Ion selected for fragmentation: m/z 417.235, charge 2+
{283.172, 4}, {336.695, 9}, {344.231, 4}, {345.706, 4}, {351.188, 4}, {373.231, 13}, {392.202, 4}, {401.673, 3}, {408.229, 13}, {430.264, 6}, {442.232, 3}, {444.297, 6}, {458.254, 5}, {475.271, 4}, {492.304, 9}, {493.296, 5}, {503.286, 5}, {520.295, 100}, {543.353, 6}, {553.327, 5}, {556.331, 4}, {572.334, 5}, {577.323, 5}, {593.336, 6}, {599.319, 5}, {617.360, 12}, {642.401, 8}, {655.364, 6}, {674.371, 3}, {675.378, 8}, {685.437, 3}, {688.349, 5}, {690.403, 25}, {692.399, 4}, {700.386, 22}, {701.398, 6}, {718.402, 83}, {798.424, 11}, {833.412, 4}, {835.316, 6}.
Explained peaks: 373.23 (b3 +KML), 520.30 (b4 +F), 617.36 (b5 +P), 718.40 (b6 +T), 700.39 (b6-H2O), 351.19 (b6-NH3²⁺), 492.30 (a4), 690.40 (a6), 408.23 (prec-H2O²⁺), 392.20 (internal MLF)
Likeliest peptide: KMLFPTP (medium, 70%)
Observed mass: 832.455 Da

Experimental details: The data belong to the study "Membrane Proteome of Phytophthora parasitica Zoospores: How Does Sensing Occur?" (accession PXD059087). Taxonomy: Phytophthora nicotianae. Sample conditions: material: zoospore flagella membrane fraction; time: zoospore stage; medium: V8 liquid medium, then 2% water agar for 7 days, zoospores released in water; extract: membrane-enriched (Mem-PER), SDS-PAGE gel band in-gel tryptic digest. Digest: trypsin. The peptides were measured on timsTOF Pro.